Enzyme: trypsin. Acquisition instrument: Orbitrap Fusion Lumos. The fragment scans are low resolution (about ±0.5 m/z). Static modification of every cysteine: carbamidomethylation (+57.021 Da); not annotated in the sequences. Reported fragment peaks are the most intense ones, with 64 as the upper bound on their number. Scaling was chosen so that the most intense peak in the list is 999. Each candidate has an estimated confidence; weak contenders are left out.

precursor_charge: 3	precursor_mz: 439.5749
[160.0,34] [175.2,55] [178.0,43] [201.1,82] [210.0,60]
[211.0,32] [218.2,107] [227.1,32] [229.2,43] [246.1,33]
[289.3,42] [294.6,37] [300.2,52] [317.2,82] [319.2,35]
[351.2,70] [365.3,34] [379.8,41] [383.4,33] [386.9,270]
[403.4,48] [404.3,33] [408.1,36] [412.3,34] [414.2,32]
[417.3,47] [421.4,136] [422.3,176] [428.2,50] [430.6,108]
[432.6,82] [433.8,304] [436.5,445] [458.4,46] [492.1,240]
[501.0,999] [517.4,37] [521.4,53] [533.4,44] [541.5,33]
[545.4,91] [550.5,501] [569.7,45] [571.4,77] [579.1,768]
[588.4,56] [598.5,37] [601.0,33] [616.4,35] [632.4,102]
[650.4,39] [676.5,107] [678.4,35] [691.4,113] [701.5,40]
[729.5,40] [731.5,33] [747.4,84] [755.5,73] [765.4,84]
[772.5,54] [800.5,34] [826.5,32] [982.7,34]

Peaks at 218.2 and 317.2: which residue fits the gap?
The gap amounts to 99.0; the matching residue is valine (V) at residue mass 99.1.

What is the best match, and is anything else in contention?
CGVEVALASVRR
Certainty: 99%
Other contenders: none found

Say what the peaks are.
501.0 -> y9^2+, 579.1 -> y11^2+, 550.5 -> y10^2+, 436.5 -> y8^2+, 433.8 -> parent-H2O^3+, 386.9 -> y7^2+, 492.1 -> y9-H2O^2+, 218.2 -> b2, 545.4 -> b5, 201.1 -> b2-NH3, 317.2 -> b3, 571.4 -> y5-NH3, 588.4 -> y5, 175.2 -> y1, 772.5 -> y7, 428.2 -> b4-H2O, 289.3 -> a3, 729.5 -> b7, 701.5 -> y6, 517.4 -> y4, 616.4 -> b6, 982.7 -> y9-H2O, 412.3 -> y3-H2O, 365.3 -> b7^2+, 800.5 -> b8

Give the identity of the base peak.
Ion y9^2+ is the peak at m/z 501.0: the last 9 residues (EVALASVRR), charge 2+.

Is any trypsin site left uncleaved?
The peptide has 1, after R11.

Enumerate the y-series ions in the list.
y1, y4, y5, y6, y7, y8, y9, y10 and y11.